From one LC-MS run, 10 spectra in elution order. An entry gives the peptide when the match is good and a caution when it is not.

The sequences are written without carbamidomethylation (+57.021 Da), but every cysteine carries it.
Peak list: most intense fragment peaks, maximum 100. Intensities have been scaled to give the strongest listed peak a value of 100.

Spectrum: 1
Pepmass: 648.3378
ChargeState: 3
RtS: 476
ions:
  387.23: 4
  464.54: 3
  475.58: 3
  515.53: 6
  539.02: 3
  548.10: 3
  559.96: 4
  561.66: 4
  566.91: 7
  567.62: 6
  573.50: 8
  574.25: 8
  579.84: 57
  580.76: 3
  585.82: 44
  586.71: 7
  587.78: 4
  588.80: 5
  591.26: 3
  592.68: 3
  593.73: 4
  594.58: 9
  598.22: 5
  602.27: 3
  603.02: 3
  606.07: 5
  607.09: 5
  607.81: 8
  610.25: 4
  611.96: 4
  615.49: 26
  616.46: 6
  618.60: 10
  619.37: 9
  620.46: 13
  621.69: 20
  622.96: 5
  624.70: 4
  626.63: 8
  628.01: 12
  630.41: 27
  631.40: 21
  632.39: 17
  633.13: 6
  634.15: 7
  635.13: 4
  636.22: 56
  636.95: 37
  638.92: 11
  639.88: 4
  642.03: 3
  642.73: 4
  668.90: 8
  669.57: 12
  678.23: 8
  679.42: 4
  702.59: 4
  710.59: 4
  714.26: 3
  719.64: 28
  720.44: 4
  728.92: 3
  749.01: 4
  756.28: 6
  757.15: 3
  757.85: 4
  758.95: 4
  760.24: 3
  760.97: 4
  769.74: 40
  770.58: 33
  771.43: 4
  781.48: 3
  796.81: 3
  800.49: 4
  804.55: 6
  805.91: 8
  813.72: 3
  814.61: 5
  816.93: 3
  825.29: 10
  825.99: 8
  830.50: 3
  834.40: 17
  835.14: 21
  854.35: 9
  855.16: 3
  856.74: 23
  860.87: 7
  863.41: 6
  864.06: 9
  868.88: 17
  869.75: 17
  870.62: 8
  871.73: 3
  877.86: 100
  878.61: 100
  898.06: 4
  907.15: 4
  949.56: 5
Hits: {"STSQ[Deamidated]TTTSAKATVSSTQKK": 0.95}
Elemental formula: C78H139N23O34 | Theoretical neutral mass: 1941.9855 Da | Mass error: +3.1 ppm | Cleavages seen: 10 of 18 | From protein: Lipoprotein (lp_1812, F9UPF5) | Organism: Lactiplantibacillus plantarum
Ion assignments: 878.61 y8, 877.86 y17++, 585.82 y17+++, 769.74 y15++, 719.64 y14++, 835.14 b17++, 834.40 y16++, 618.60 y12++, 678.23 y6, 949.56 y9, 679.42 y6 iso1, 591.26 y5

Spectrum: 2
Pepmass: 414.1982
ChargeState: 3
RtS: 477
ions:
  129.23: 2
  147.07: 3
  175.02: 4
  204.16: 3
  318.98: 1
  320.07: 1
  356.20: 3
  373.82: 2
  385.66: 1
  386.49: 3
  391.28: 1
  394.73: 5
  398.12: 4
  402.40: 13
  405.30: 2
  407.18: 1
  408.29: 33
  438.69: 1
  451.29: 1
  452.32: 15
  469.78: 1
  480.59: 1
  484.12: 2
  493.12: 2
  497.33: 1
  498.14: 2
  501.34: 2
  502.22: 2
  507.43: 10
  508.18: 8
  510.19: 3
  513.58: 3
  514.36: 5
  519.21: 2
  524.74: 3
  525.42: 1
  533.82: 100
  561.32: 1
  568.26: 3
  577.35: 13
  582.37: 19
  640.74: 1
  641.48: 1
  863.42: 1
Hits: {"SSYDQVNKN[Deamidated]GK": 0.90, "SSYDQVN[Deamidated]KNGK": 0.05}
The doubt is over which residue is modified.
Elemental formula: C51H81N15O21 | Theoretical neutral mass: 1239.5731 Da | Mass error: -0.3 ppm | Cleavages seen: 5 of 10 | From protein: Lipoprotein, FMN-binding protein (lp_1070, F9UMN8) | Organism: Lactiplantibacillus plantarum
Ion assignments (first sequence): 533.82 y9++, 408.29 parent-H2O+++, 452.32 y8++, 577.35 y10++, 394.73 y7++, 175.02 b2, 524.74 y9-H2O++, 568.26 y10-H2O++, 510.19 b9-H2O++, 204.16 y2, 519.21 b9++

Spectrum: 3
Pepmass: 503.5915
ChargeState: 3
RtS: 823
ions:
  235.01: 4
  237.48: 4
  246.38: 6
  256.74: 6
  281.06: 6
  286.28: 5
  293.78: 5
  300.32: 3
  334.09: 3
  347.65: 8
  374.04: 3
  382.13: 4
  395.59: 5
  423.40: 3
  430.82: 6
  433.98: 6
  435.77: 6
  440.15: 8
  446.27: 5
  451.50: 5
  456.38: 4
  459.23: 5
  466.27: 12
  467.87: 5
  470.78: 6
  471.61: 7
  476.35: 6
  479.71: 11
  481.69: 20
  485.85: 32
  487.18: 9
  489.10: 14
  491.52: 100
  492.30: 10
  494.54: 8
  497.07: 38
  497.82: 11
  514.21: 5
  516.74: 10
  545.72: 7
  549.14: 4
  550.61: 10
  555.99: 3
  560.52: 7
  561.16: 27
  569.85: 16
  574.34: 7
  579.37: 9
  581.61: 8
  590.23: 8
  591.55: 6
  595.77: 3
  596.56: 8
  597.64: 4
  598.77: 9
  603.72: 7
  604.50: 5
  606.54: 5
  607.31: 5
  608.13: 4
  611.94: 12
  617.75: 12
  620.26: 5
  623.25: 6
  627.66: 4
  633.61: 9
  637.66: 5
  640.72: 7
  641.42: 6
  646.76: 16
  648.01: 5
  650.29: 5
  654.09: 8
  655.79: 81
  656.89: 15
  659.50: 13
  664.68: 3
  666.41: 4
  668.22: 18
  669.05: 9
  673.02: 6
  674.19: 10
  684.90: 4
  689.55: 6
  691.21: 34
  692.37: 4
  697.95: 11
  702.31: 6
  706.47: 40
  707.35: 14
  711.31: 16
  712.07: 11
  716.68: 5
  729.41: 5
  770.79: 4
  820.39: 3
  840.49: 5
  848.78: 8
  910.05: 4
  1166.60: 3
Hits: {"PTTGKDFATENTVK": 0.95}
Elemental formula: C65H105N17O24 | Theoretical neutral mass: 1507.7518 Da | Mass error: +0.6 ppm | Cleavages seen: 5 of 13 | From protein: ABC transporter, substrate binding protein (lp_0201, F9UT08) | Organism: Lactiplantibacillus plantarum
Ion assignments: 655.79 y12++, 706.47 y13++, 691.21 y6, 497.82 parent-H2O+++, 581.61 b11++, 590.23 y5, 692.37 y6 iso1

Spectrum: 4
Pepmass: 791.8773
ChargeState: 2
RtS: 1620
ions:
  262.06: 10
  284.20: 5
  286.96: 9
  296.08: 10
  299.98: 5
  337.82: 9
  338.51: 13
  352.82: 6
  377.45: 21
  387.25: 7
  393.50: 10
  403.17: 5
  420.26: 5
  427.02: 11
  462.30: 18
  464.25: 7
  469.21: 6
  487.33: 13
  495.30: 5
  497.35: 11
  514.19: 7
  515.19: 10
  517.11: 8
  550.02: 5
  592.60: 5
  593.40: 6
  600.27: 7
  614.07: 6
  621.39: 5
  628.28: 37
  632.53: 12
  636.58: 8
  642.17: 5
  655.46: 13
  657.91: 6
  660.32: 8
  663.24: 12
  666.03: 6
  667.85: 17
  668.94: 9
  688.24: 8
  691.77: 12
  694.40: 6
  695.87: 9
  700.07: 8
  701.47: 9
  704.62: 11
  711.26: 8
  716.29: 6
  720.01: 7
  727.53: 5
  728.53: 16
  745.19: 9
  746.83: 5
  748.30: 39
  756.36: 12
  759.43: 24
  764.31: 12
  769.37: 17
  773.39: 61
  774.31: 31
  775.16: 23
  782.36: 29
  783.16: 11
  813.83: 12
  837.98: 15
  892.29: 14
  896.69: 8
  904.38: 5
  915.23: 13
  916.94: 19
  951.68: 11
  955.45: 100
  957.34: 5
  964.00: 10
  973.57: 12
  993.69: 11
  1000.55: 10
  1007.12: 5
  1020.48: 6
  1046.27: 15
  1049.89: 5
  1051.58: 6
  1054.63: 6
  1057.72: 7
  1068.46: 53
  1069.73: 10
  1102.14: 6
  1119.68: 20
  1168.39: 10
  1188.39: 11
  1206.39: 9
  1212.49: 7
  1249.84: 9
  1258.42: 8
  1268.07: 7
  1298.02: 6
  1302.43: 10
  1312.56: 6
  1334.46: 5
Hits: {"N[Deamidated]GNDIIYTQVSDSR": 0.90, "NGN[Deamidated]DIIYTQVSDSR": 0.05}
The doubt is over which residue is modified.
Elemental formula: C65H103N19O27 | Theoretical neutral mass: 1581.7271 Da | Mass error: +8.2 ppm | Cleavages seen: 8 of 13 | From protein: Cell surface protein, CscB family (lp_3414, F9UU93) | Organism: Lactiplantibacillus plantarum
Ion assignments (first sequence): 955.45 y8, 773.39 b7-H2O, 1068.46 y9, 628.28 b6, 774.31 b7-H2O iso1, 1119.68 b10, 892.29 b8, 487.33 a5, 262.06 y2, 515.19 b5, 286.96 b3, 1206.39 b11, 600.27 a6, 464.25 y4, 1020.48 b9, 1051.58 y9-NH3

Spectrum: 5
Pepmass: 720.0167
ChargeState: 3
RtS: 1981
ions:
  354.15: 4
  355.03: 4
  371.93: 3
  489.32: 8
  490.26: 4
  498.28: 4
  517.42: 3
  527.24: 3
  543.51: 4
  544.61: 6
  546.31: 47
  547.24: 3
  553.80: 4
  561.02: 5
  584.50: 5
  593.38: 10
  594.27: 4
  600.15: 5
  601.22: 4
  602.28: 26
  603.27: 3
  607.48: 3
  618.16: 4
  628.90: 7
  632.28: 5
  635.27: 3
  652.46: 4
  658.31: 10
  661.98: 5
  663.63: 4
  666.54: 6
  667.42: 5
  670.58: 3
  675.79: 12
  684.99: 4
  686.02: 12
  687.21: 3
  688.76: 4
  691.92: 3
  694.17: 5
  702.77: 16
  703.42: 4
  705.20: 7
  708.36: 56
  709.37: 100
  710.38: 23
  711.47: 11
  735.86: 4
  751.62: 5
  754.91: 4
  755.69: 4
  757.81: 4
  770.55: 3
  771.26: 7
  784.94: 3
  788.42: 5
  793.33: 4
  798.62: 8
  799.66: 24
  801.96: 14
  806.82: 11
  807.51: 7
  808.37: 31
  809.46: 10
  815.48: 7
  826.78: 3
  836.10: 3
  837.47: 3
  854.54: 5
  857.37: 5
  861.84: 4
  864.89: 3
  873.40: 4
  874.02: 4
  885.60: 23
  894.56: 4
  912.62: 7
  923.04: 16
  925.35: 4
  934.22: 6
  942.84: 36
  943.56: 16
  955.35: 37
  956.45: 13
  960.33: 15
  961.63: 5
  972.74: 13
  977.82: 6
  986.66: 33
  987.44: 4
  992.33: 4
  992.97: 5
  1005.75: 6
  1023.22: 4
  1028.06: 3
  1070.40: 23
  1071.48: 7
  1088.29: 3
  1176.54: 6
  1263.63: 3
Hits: {"WSN[Deamidated]GDKVTAKDFVYGWQR": 0.90}
Elemental formula: C99H140N26O29 | Theoretical neutral mass: 2157.0280 Da | Mass error: +0.1 ppm | Cleavages seen: 12 of 17 | From protein: Oligopeptide ABC transporter, substrate binding protein (oppA, F9UN51) | Organism: Lactiplantibacillus plantarum
Ion assignments: 709.37 y5, 546.31 y4, 955.35 y7, 942.84 y16++, 986.66 y17++, 808.37 y6, 602.28 b11++, 799.66 y13++, 885.60 y15++, 1070.40 y8, 710.38 y5 iso1, 960.33 b9, 956.45 y7 iso1, 675.79 b12++, 686.02 y11++, 806.82 b14++, 809.46 y6 iso1, 658.31 y17+++, 593.38 b11-H2O++, 489.32 y3, 1071.48 y8 iso1, 788.42 b7, 561.02 b5, 547.24 y4 iso1

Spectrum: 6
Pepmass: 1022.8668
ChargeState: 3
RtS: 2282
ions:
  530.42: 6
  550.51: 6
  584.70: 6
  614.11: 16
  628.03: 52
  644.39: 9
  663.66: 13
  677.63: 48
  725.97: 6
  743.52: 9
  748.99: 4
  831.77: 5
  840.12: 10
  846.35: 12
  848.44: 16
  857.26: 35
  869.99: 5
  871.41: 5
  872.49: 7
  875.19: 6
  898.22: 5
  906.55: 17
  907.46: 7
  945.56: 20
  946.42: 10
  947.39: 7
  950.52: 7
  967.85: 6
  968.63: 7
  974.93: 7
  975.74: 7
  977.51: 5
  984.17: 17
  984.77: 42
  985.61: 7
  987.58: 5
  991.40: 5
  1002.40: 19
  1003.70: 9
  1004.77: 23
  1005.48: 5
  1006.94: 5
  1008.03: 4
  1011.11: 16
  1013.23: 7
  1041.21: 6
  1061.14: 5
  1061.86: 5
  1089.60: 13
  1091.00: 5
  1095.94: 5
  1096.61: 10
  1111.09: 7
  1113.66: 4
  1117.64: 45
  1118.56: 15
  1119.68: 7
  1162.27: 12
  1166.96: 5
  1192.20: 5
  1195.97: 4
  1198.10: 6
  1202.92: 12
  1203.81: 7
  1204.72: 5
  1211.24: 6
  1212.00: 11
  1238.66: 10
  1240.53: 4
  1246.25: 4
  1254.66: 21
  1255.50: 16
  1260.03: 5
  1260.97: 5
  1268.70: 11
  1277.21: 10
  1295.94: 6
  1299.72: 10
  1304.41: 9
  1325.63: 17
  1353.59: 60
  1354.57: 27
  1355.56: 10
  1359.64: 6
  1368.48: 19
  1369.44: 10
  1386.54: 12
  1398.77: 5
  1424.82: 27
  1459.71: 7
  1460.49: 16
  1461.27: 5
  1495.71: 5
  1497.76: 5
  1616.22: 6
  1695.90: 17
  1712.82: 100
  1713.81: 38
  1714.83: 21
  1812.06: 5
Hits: {"DRQIFWVTAHVPTQSWQNQVNAQIAK isolated at M+1": 0.95}
Elemental formula: C138H209N41O39 | Theoretical neutral mass: 3064.5631 Da | Cleavages seen: 17 of 25 | From protein: Acyltransferase (lp_0856, F9UM68) | Organism: Lactiplantibacillus plantarum
Ion assignments: 1712.82 y15, 1353.59 b11, 628.03 b10++, 677.63 b11++, 1117.64 b9, 1713.81 y15 iso1, 857.26 y15++, 1354.57 b11 iso1, 1424.82 b24++, 1254.66 b10, 945.56 b7, 1368.48 b23++, 906.55 y16++, 984.17 y25+++, 1695.90 y15-NH3, 1460.49 b25++, 1255.50 b10 iso1, 1118.56 b9 iso1, 846.35 b6 or b21+++, 1162.27 b19++, 1212.00 b20++, 1277.21 y22++, 1299.72 y11, 1096.61 y10-NH3, 946.42 b7 iso1, 1304.41 b22++, 644.39 y6, 743.52 y7, 974.93 y17++, 1041.21 b17++, 725.97 b12++, 530.42 y5, 1061.14 y19++, 1497.76 y13-NH3, 1812.06 y16, 1113.66 y10

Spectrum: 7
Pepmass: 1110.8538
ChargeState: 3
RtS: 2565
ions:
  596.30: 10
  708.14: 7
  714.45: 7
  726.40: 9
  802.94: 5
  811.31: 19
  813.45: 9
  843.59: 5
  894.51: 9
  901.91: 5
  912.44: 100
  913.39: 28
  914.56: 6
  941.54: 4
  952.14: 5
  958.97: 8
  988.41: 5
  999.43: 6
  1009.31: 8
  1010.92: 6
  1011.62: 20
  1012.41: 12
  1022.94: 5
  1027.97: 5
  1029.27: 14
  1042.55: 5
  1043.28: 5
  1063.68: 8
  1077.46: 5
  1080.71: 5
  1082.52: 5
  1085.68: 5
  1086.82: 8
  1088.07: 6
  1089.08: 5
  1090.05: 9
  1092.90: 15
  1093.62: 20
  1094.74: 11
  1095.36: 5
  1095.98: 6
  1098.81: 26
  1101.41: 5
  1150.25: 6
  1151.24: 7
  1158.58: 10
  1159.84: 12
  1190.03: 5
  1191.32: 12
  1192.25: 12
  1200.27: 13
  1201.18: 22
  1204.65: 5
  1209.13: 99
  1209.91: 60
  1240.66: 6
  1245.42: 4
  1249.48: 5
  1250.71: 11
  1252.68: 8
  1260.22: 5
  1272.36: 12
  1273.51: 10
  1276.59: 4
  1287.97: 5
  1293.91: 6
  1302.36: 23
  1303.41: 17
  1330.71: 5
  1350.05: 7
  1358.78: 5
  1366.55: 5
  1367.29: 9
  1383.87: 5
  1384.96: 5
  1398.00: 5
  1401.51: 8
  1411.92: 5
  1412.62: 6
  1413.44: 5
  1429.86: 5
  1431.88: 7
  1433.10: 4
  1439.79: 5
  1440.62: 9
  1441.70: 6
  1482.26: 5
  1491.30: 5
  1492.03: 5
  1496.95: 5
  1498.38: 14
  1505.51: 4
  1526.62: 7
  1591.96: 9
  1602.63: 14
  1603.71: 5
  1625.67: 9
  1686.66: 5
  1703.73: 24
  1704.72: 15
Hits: {"WFTKYWPSGMQNVTSNENFVTSQFTSNK isolated at M+2": 0.95}
Elemental formula: C151H214N38O46S | Theoretical neutral mass: 3327.5295 Da | Cleavages seen: 14 of 27 | From protein: Maltodextrin-binding protein (mdxE, F9USY7) | Organism: Lactiplantibacillus plantarum
Ion assignments: 912.44 y8 or b6, 1209.13 y22++ or b20++, 1703.73 y15, 1302.36 y23++, 811.31 y7, 1704.72 y15 iso1, 1602.63 y14, 1498.38 y26++, 1029.27 b17++, 1250.71 b21-H2O++, 1158.58 y10, 596.30 y5, 1367.29 b23++, 813.45 b13++, 1625.67 b13, 1440.62 b24++, 726.40 b5, 1591.96 b27++, 958.97 y17++, 1526.62 b12, 1412.62 b11, 1022.94 y18++, 1491.30 b25++, 1603.71 y14 iso1, 901.91 y16++, 1413.44 b11 iso1

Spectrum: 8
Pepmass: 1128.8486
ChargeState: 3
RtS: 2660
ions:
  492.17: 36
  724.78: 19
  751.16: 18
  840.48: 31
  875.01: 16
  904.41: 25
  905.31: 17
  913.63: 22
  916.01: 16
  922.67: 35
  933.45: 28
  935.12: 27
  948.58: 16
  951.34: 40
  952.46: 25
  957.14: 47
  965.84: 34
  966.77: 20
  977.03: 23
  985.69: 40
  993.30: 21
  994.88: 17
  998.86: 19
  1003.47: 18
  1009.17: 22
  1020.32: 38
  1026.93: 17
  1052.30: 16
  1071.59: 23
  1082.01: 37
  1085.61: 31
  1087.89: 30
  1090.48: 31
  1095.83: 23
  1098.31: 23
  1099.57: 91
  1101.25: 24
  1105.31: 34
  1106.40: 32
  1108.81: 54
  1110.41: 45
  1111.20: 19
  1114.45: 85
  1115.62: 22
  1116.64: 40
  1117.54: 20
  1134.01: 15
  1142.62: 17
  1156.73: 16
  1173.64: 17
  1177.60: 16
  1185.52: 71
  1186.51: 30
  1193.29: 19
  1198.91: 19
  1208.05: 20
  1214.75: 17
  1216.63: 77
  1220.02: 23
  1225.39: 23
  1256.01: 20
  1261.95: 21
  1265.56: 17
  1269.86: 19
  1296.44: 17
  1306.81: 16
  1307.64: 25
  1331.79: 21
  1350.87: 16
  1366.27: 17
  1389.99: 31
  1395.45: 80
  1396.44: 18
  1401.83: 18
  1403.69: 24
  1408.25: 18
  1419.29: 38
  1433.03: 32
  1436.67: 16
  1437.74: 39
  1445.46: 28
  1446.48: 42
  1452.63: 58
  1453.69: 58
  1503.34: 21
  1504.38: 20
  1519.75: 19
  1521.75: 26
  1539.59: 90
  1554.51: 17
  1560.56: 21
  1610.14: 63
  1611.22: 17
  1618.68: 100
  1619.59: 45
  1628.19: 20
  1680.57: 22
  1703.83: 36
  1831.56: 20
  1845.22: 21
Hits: {"NNHLYQYGDSSSWQYSGPIAYSQMIDMVK isolated at M+2": 0.85, "NN[Deamidated]HLYQYGDSSSWQYSGPIAYSQMIDMVK isolated at M+1": 0.05}
A deamidated peptide is hard to tell from a heavier isotope of the unmodified one.
Elemental formula: C150H216N38O48S2 | Theoretical neutral mass: 3381.5071 Da | Cleavages seen: 15 of 28 | From protein: Iron chelatin ABC transporter, substrate binding protein (fhuD, F9USL7) | Organism: Lactiplantibacillus plantarum
Ion assignments (first sequence): 1618.68 b28++, 1099.57 b19++, 1539.59 y14, 1114.45 y9, 1216.63 b21++, 1185.52 y10, 1453.69 y13 iso1, 1452.63 y13, 1446.48 b25++, 951.34 y8, 492.17 y4, 922.67 b15++, 1105.31 b9, 965.84 b16++, 1090.48 b19-H2O++ or y28+++, 1389.99 b24++, 1186.51 y10 iso1, 933.45 b7 or y8-H2O, 952.46 y8 iso1, 1225.39 y22++, 1095.83 y19++, 1115.62 y9 iso1, 1009.17 y17++, 1680.57 b14, 994.88 b17++, 1052.30 y18++ or y27+++, 916.01 y16++

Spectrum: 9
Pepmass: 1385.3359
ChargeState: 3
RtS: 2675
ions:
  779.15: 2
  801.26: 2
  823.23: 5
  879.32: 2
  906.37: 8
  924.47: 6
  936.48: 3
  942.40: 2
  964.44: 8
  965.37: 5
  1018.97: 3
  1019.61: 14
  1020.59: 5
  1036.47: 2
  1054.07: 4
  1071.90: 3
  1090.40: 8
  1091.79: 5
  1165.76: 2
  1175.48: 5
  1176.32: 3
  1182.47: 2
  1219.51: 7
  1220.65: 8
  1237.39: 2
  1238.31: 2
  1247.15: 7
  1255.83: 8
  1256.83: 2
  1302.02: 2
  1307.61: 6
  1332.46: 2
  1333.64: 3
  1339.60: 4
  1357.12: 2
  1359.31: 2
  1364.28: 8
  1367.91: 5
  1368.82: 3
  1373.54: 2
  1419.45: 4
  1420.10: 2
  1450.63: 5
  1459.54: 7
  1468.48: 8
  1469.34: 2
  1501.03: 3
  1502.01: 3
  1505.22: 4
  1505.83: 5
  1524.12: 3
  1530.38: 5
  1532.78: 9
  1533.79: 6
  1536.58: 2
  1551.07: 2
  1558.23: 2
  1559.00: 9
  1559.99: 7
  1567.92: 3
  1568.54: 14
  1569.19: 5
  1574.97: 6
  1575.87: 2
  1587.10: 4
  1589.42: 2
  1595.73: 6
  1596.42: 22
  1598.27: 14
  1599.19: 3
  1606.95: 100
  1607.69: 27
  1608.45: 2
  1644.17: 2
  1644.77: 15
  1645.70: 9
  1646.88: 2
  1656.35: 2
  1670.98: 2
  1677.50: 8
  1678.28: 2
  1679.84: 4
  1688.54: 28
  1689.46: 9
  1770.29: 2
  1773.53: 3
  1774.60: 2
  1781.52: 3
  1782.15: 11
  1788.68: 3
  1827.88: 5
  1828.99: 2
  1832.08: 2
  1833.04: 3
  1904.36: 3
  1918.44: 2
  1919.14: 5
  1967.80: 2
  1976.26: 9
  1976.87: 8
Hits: unidentified

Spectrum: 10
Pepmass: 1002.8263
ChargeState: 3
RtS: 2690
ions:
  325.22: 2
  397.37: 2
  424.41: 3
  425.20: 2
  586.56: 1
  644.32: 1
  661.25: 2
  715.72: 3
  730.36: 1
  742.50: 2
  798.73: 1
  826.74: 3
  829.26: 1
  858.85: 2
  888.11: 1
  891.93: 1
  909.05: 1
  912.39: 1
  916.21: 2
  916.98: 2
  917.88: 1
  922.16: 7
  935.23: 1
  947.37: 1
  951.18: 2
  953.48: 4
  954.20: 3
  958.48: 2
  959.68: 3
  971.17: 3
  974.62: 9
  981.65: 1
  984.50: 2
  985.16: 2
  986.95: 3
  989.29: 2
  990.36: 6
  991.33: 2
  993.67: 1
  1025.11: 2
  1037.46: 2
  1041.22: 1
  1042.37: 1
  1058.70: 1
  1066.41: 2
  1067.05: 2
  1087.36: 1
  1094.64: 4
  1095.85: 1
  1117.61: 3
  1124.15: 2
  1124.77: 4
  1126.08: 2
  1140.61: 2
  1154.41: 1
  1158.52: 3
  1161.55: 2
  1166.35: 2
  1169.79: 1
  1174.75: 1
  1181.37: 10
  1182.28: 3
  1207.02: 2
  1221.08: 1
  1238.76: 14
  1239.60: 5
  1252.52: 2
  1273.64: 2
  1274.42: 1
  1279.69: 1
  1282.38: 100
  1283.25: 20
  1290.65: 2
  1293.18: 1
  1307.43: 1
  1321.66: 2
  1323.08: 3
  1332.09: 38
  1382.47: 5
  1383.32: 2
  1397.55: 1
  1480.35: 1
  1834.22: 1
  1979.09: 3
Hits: {"AGLTVSDNDLADYWYYQ[Deamidated]VSKEPIAASK isolated at M+1": 0.60, "AGLTVSDN[Deamidated]DLADYWYYQVSKEPIAASK isolated at M+1": 0.30, "other": 0.10}
From protein: Glutathione reductase (gshR4, F9UTG0) | Organism: Lactiplantibacillus plantarum
Ion assignments (first sequence): 1282.38 y22++, 1332.09 y23++, 1238.76 y21++, 1181.37 y20++, 974.62 y16++, 1124.77 y19++, 424.41 b5-H2O, 986.95 b10, 715.72 y7

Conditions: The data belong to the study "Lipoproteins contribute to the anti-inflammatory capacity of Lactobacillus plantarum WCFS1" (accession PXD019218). Sample source (organism): Lactiplantibacillus plantarum WCFS1. Conditions of this sample: strain: WCFS1; material: culture supernatant proteins; medium: chemically defined medium; extract: TCA precipitation, SDS-PAGE gel slices; genotype: lgt deletion mutant; fraction: gel slice 5. For digestion, trypsin was used. The instrument in this experiment was LTQ Orbitrap; ions were fragmented by CID. Expect fragment mass errors of up to 0.5 m/z.